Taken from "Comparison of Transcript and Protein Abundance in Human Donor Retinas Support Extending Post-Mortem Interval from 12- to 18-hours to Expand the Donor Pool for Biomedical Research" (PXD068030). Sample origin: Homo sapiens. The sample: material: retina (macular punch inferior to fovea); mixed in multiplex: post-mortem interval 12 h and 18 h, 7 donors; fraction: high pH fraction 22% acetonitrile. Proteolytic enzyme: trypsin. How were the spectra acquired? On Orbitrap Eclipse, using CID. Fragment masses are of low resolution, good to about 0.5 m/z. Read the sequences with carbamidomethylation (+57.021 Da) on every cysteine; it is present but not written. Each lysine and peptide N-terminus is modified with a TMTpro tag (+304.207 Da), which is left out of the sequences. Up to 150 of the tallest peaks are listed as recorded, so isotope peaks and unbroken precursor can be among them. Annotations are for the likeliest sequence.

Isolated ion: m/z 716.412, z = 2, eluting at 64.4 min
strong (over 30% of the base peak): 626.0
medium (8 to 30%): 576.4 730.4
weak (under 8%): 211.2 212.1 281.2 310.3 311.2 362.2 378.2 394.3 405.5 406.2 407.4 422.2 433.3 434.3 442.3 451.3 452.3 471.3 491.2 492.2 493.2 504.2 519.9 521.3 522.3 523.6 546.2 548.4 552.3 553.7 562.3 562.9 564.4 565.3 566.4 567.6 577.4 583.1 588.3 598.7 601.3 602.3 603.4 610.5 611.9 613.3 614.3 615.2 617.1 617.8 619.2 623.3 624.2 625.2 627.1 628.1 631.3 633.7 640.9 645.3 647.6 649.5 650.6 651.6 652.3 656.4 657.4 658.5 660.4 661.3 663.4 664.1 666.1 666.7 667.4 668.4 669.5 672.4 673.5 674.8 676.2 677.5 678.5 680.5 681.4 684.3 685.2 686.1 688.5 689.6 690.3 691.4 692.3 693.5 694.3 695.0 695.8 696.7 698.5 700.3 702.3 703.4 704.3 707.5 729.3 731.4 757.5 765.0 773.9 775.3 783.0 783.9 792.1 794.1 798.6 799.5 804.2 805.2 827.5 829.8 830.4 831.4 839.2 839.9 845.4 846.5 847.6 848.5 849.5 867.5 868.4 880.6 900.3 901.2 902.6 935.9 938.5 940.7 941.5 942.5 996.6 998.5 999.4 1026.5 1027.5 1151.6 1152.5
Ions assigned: {"406.2": "b1", "407.4": "b1+i", "576.4": "b8²⁺", "602.3": "b3", "603.4": "b3+i", "730.4": "b4", "731.4": "b4+i", "941.5": "b6", "942.5": "b6+i", "1026.5": "y9", "1027.5": "y9+i"}
Proposed sequence: TPVQPNPIVY - probable, 90%
PTMs: only the fixed ones | Chemical formula: C61[13C]7H107N13[15N]2O18 | Explained intensity: 25% | Bonds covered: 5 of 9 | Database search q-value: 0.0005 | Peptide ends: one end was not made by the enzyme